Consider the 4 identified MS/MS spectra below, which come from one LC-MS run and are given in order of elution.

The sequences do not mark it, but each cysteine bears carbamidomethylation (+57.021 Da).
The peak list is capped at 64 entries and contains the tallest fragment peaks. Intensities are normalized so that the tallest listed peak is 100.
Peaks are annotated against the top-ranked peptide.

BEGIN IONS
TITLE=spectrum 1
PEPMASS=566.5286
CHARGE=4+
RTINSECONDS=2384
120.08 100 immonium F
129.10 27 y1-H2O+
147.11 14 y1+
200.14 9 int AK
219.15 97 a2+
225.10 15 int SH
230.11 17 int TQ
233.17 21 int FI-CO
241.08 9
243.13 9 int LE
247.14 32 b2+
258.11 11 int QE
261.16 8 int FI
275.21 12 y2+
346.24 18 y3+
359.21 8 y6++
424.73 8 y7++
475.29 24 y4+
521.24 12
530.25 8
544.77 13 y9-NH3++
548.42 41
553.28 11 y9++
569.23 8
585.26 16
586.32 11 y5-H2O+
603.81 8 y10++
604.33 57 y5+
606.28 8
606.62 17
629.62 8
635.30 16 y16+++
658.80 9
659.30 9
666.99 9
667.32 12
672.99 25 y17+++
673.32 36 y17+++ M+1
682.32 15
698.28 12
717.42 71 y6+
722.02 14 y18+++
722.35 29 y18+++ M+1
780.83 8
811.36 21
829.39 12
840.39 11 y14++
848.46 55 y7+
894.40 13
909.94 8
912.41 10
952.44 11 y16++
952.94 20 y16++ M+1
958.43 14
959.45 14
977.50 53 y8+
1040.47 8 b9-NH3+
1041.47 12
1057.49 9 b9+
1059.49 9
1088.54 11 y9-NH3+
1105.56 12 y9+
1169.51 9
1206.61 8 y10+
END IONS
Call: VFISHSQEETQEMLEEAKK, probability 99%
Molecular formula: C97H155N25O35S; Species: Homo sapiens; Order not fixed by the main ion series: S4-H5, S6-E9

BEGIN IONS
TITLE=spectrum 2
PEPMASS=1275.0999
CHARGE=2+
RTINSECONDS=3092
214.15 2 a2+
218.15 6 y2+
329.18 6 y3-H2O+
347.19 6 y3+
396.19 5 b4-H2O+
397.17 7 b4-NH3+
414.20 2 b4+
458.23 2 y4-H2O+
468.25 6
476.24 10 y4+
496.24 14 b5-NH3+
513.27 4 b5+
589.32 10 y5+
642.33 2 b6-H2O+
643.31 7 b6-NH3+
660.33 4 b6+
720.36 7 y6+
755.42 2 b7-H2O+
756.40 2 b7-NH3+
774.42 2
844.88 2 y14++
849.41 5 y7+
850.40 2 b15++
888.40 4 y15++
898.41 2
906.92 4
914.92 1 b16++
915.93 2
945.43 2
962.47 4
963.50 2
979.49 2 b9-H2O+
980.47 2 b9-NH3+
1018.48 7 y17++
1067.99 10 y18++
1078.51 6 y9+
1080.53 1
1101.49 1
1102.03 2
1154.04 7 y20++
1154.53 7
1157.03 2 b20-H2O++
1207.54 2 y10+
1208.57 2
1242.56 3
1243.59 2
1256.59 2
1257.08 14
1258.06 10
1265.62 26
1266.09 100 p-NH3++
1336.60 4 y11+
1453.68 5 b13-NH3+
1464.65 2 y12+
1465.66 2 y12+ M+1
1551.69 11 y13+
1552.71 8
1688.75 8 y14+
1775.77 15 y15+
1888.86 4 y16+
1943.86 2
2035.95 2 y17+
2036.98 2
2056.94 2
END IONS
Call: QIGDVFISHSQEETQEMLEEAK with an M+1 precursor, probability 90%
Molecular formula: C108H170N28O41S; Species: Homo sapiens; Order not fixed by the main ion series: Q1-I2, G3-D4, T14-Q15, A21-K22

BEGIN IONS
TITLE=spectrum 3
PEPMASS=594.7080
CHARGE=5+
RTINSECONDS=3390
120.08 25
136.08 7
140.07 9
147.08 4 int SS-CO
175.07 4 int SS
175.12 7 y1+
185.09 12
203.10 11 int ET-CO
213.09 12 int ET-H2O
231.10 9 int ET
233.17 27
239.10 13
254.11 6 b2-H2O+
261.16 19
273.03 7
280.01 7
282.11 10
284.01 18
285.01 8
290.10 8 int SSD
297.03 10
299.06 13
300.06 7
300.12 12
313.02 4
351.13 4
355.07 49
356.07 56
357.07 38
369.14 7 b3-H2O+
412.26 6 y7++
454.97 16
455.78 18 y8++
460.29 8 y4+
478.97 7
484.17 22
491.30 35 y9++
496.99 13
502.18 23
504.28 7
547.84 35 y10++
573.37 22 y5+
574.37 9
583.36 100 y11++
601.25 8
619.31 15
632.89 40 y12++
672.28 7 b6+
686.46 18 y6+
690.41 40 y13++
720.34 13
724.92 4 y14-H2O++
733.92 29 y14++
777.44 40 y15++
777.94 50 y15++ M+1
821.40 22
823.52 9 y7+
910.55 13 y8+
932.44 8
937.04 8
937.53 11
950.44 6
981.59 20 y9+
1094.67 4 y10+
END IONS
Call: (carb)-EVDAVDTGISRETSSDVALASHILTALR, probability 99%
Molecular formula: C124H209N37O47; Species: Homo sapiens; Order not fixed by the main ion series: E1-D6, T7-T13, T25-L27

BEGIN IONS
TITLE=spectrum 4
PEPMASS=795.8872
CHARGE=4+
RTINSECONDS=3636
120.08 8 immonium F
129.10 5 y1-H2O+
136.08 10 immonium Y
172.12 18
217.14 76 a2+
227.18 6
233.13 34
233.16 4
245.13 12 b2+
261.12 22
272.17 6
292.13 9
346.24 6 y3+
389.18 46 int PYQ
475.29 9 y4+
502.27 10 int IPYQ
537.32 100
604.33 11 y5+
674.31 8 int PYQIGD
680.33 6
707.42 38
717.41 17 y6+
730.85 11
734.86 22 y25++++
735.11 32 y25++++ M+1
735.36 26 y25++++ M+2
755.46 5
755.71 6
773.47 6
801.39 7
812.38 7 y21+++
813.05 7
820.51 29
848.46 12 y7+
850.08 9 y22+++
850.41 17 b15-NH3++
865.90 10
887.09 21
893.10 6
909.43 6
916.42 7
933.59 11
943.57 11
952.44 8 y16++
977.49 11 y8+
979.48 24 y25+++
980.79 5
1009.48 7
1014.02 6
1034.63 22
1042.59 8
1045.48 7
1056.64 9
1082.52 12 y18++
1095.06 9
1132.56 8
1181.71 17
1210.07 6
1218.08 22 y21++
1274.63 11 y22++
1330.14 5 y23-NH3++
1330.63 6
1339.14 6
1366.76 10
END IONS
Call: MIPYQIGDVFISHSQEETQEMLEEAKK, probability 90%
Molecular formula: C139H218N34O47S2; Species: Homo sapiens; Order not fixed by the main ion series: M1-I2, P3-Q5, G7-V9, F10-I11, S12-Q19, A25-K27

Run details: The sample derives from Homo sapiens. Fragmentation type: HCD.